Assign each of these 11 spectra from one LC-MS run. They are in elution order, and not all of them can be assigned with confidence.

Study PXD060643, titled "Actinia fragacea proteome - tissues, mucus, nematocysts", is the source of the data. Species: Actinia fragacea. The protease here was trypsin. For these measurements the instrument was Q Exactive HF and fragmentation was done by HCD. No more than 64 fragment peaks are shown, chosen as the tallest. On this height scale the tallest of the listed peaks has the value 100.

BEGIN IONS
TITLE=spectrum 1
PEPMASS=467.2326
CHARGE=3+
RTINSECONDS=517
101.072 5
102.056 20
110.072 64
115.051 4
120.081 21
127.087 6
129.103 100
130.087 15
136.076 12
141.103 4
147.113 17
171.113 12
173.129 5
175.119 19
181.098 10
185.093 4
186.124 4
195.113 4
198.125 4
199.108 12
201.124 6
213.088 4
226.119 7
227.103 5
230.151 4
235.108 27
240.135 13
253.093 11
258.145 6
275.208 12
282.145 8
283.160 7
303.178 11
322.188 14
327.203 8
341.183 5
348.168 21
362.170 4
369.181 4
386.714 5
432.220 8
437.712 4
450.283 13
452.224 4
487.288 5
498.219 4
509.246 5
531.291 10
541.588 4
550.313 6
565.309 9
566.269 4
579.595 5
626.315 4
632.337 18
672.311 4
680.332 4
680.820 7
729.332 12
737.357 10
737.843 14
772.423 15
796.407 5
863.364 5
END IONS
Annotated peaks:
175.12 → y1+ +R
303.18 → y2+ +Q
432.22 → y3+ +E
531.29 → y4+ +V
632.34 → y5+ +T
253.09 → b2+ +HD
509.25 → y8-NH3++
348.17 → b3-H2O+
101.07 → imm Q
102.06 → imm E
110.07 → imm H
Proposed peptide: HDLC(+57.02)GK(+57.02)TVEQR - 0.75

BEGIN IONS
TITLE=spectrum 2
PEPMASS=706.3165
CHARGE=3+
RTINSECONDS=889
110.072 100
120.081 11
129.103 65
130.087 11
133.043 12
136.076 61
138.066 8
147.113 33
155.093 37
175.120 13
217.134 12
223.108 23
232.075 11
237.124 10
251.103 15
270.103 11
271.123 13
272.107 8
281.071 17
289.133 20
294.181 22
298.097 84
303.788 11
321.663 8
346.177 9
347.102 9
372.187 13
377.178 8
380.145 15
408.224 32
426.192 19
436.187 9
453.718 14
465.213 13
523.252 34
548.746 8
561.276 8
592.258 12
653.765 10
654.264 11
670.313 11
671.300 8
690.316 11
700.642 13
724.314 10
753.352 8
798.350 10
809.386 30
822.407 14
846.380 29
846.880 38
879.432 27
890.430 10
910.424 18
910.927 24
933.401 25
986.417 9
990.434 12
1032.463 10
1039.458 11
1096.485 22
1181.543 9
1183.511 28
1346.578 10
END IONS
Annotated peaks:
147.11 → y1+ +K
294.18 → y2+ +F
408.22 → y3+ +N
822.41 → y7+
879.43 → y8+ +G
1039.46 → y9+ +C(+57.02)
1096.49 → y10+ +G
548.75 → y10++
1183.51 → y11+ +S
592.26 → y11++
1346.58 → y12+ +Y
724.31 → y13++ +T
846.38 → y15++ +PF
910.42 → y16++ +K
990.43 → y17++ +C(+57.02)
298.10 → b2+ +HC(+57.02)
426.19 → b3+ +K
670.31 → b5+ +PF
129.10 → y1-H2O+
130.09 → y1-NH3+
753.35 → b6-H2O+
377.18 → b6-H2O++
270.10 → a2+
700.64 → precursor-NH3+++
223.11 → internal YS-CO
251.10 → internal YS
289.13 → internal C(+57.02)K
346.18 → internal PFT
110.07 → imm H
120.08 → imm F
133.04 → imm C(cam)
136.08 → imm Y
846.88 → y15++ M+1
910.93 → y16++ M+1
Proposed peptide: HC(+57.02)KPFTYSGC(+57.02)GGNKN(+0.98)NFK - 0.90

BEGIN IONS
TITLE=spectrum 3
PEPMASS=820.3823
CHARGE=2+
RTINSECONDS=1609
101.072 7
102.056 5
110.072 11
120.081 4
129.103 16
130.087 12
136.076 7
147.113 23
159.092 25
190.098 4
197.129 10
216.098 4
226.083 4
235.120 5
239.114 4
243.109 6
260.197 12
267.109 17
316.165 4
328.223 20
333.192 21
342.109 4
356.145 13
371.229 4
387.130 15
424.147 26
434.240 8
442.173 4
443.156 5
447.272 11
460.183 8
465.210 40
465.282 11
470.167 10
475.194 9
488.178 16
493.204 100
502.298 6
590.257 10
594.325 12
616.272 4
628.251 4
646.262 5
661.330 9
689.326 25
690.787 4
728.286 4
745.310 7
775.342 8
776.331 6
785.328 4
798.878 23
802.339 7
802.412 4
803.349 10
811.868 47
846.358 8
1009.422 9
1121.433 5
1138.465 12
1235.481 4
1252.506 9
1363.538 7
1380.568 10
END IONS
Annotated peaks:
147.11 → y1+ +K
260.20 → y2+ +I
502.30 → y4+ +NQ
216.10 → b2+ +(+43.01)-AT
745.31 → b6+
846.36 → b7+ +T
1009.42 → b8+ +Y
1138.47 → b9+ +E
1252.51 → b10+ +N
1380.57 → b11+ +Q
690.79 → b11++
129.10 → y1-H2O+
130.09 → y1-NH3+
371.23 → y3-NH3+
728.29 → b6-NH3+
1121.43 → b9-NH3+
1235.48 → b10-NH3+
1363.54 → b11-NH3+
811.87 → precursor-NH3++
101.07 → imm Q
102.06 → imm E
136.08 → imm Y
Proposed peptide: (+43.01)-ATEREDTYENQIK - 0.75

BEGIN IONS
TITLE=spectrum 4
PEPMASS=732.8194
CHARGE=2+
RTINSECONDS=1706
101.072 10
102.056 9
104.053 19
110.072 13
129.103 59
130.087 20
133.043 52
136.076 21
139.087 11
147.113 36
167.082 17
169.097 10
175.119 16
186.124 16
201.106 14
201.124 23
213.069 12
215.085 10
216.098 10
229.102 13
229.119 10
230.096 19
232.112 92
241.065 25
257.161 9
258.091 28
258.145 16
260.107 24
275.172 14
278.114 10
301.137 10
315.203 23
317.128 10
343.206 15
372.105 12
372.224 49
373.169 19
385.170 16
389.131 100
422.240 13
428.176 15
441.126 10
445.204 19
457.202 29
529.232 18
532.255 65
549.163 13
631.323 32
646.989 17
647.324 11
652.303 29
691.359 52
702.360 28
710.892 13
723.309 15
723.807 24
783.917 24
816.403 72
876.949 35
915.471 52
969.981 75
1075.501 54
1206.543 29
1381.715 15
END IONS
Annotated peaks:
147.11 → y1+ +K
315.20 → y3+ +PA
372.22 → y4+ +G
532.26 → y5+ +C(+57.02)
631.32 → y6+ +V
702.36 → y7+ +A
816.40 → y8+ +N
915.47 → y9+ +V
1075.50 → y10+ +C(+57.02)
1206.54 → y11+ +M
652.30 → y12++ +P
258.09 → b2+ +C(+57.02)P
389.13 → b3+ +M
549.16 → b4+ +C(+57.02)
129.10 → y1-H2O+
130.09 → y1-NH3+
201.12 → y2-NH3+
133.04 → a1+
230.10 → a2+
723.31 → precursor-H2O++
723.81 → precursor-NH3++
169.10 → internal PA
201.11 → internal PM-CO
229.10 → internal PM
232.11 → internal C(+57.02)V-CO
260.11 → internal C(+57.02)V
317.13 → internal VC(+57.02)G
104.05 → imm M
Proposed peptide: C(+57.02)PMC(+57.02)VNAVC(+57.02)GPAK selected as M+1 - 0.99

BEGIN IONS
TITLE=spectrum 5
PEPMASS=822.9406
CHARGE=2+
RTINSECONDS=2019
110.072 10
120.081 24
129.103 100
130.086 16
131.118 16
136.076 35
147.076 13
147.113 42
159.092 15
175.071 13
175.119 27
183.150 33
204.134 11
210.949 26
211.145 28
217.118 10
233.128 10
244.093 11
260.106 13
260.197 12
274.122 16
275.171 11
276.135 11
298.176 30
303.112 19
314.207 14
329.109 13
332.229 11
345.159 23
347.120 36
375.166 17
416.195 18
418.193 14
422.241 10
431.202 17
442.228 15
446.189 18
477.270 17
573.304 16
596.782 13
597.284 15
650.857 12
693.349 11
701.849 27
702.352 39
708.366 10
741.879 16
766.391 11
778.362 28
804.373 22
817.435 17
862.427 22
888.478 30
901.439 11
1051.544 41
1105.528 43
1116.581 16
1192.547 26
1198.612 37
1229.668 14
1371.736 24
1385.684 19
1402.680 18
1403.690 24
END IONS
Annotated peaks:
147.11 → y1+ +K
275.17 → y2+ +Q
422.24 → y3+ +F
1105.53 → y10+
1192.55 → y11+ +S
596.78 → y11++
1402.68 → y13+ +PL
701.85 → y13++
129.10 → y1-H2O+
130.09 → y1-NH3+
1385.68 → y13-NH3+
693.35 → y13-NH3++
120.08 → imm F
597.28 → y11++ M+1
702.35 → y13++ M+1
1403.69 → y13+ M+1
Proposed peptide: KLPLSPNDSAQAFQK selected as M+1 - 0.75

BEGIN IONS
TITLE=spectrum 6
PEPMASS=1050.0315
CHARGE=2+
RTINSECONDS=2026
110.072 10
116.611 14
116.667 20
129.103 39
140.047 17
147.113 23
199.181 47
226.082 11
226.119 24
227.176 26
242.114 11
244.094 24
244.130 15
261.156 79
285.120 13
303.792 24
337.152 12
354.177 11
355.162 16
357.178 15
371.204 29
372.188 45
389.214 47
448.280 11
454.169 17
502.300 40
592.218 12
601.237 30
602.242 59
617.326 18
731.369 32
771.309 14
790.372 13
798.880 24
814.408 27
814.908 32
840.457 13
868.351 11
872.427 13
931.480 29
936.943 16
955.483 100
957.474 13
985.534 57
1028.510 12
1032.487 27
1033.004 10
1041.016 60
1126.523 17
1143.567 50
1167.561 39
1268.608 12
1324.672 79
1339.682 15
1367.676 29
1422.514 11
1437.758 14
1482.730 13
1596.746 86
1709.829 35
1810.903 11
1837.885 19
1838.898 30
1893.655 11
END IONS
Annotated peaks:
147.11 → y1+ +K
261.16 → y2+ +N
389.21 → y3+ +Q
502.30 → y4+ +I
617.33 → y5+ +D
731.37 → y6+ +N
931.48 → y8+ +TV
1143.57 → y10+ +PD
814.41 → y14++
227.18 → b2+ +LI
840.46 → b7+
955.48 → b8+ +D
1167.56 → b10+ +PD
1268.61 → b11+ +T
1367.68 → b12+ +V
1596.75 → b14+ +ND
798.88 → b14++
1709.83 → b15+ +I
1837.89 → b16+ +Q
129.10 → y1-H2O+
244.13 → y2-NH3+
371.20 → y3-H2O+
372.19 → y3-NH3+
1028.51 → y9-H2O+
1126.52 → y10-NH3+
790.37 → b14-NH3++
199.18 → a2+
1339.68 → a12+
1041.02 → precursor-NH3++
357.18 → internal DIQ
814.91 → y14++ M+1
1838.90 → b16+ M+1
Proposed peptide: LIEDNVRDPDTVNDIQNK selected as M+1 - 0.99

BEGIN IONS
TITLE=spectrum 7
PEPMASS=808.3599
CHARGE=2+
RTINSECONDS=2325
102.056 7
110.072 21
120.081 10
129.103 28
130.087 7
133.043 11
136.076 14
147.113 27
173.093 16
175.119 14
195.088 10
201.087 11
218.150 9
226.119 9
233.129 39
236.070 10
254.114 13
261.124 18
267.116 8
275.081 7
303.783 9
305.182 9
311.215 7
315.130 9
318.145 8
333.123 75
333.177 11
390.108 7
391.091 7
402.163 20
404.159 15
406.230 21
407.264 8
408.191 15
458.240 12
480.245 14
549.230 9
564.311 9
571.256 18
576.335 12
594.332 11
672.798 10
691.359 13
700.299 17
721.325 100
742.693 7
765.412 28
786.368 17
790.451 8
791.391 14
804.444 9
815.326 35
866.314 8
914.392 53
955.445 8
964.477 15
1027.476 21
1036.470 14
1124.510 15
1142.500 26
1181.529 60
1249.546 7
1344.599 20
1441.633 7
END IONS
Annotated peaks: none
Proposed peptide: no reliable match

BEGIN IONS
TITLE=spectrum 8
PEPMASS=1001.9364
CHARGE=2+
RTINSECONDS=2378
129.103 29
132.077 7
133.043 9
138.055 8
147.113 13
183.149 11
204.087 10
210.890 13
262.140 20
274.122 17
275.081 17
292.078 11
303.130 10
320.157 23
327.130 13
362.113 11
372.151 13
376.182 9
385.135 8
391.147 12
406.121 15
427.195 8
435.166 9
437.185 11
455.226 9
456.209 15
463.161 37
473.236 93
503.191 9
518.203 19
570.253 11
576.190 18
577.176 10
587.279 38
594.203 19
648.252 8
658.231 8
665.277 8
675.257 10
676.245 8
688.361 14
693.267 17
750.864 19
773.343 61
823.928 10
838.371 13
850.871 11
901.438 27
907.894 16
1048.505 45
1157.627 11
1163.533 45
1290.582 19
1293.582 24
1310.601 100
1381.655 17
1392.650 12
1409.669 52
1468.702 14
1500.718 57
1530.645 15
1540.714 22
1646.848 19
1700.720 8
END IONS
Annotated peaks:
147.11 → y1+ +K
262.14 → y2+ +D
376.18 → y3+ +N
473.24 → y4+ +P
587.28 → y5+ +N
773.34 → y7+ +GE
901.44 → y8+ +K
1048.51 → y9+ +F
1163.53 → y10+ +D
1310.60 → y11+ +F
1409.67 → y12+ +V
1540.71 → y13+ +M
463.16 → b4+
594.20 → b5+ +M
693.27 → b6+ +V
1530.65 → b13+
129.10 → y1-H2O+
455.23 → y4-H2O+
456.21 → y4-NH3+
570.25 → y5-NH3+
1293.58 → y11-NH3+
1392.65 → y12-NH3+
576.19 → b5-H2O+
577.18 → b5-NH3+
675.26 → b6-H2O+
676.25 → b6-NH3+
435.17 → a4+
665.28 → a6+
327.13 → internal PND
Proposed peptide: SSNC(+71.04)MVFDFKGENPNDK - 0.70

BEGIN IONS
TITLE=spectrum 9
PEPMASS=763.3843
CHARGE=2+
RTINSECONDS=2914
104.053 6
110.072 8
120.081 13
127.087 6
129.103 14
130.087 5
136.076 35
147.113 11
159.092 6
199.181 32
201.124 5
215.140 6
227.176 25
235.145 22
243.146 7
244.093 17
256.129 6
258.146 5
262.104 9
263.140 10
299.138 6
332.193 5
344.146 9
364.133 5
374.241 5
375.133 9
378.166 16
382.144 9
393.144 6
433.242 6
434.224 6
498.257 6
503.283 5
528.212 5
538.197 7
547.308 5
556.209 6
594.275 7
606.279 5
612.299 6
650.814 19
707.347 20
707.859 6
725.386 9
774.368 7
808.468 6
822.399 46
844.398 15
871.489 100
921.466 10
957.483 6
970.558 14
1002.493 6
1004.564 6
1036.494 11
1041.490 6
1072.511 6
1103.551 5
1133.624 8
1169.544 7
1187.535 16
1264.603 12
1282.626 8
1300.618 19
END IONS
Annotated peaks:
147.11 → y1+ +K
374.24 → y3+ +NI
503.28 → y4+ +E
871.49 → y8+
970.56 → y9+ +V
1133.62 → y10+ +Y
262.10 → b3+ +SSS
393.14 → b4+ +M
556.21 → b5+ +Y
129.10 → y1-H2O+
130.09 → y1-NH3+
244.09 → b3-H2O+
375.13 → b4-H2O+
538.20 → b5-H2O+
528.21 → a5+
256.13 → internal PGT
364.13 → internal SMY-H2O
382.14 → internal SMY
498.26 → internal PGTLE
612.30 → internal PGTLEN
104.05 → imm M
136.08 → imm Y
Proposed peptide: SSSMYVPGTLENIK - 0.99

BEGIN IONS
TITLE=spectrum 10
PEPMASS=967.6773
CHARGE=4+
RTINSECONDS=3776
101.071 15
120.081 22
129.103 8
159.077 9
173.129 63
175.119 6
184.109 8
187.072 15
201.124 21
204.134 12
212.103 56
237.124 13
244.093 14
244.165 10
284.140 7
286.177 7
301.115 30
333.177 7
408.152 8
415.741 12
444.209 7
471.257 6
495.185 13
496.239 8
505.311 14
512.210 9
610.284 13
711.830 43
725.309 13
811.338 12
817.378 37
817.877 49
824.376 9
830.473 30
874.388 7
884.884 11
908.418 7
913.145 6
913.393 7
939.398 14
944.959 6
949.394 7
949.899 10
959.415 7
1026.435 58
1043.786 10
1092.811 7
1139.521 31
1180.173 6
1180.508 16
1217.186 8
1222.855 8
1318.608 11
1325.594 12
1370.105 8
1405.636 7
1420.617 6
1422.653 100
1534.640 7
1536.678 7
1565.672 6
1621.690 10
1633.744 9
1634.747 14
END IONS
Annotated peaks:
175.12 → y1+ +R
505.31 → y4+ +TTK
830.47 → y7+ +PEV
415.74 → y7++
1534.64 → y13+
1621.69 → y14+ +S
811.34 → y14++
884.88 → y15++ +F
949.39 → y16++ +E
1370.11 → y24++
1420.62 → y25++ +T
1043.79 → y28+++ +SSD
1092.81 → y29+++ +F
1180.17 → y31+++ +DF
1222.86 → y32+++ +Q
201.12 → b2+ +SL
444.21 → b4+ +QD
471.26 → y8-H2O++
173.13 → a2+
101.07 → imm Q
120.08 → imm F
949.90 → y16++ M+1
1180.51 → y31+++ M+1
Proposed peptide: SLQDFFSSDTPKEESTGLEFSDDDDDEPEVTTKR selected as M+1 - 0.85

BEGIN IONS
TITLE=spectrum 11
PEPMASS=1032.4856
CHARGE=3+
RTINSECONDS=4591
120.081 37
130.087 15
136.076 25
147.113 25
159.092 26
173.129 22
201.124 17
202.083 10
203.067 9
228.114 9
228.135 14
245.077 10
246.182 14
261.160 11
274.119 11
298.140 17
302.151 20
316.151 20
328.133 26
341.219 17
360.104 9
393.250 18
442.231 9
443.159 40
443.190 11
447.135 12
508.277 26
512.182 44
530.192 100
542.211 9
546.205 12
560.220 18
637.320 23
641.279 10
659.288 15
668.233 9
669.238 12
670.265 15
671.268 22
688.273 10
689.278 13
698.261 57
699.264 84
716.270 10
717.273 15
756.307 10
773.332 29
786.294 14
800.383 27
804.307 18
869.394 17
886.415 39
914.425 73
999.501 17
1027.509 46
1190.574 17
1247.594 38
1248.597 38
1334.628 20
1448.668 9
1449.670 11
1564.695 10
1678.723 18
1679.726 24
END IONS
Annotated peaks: none
Proposed peptide: unassigned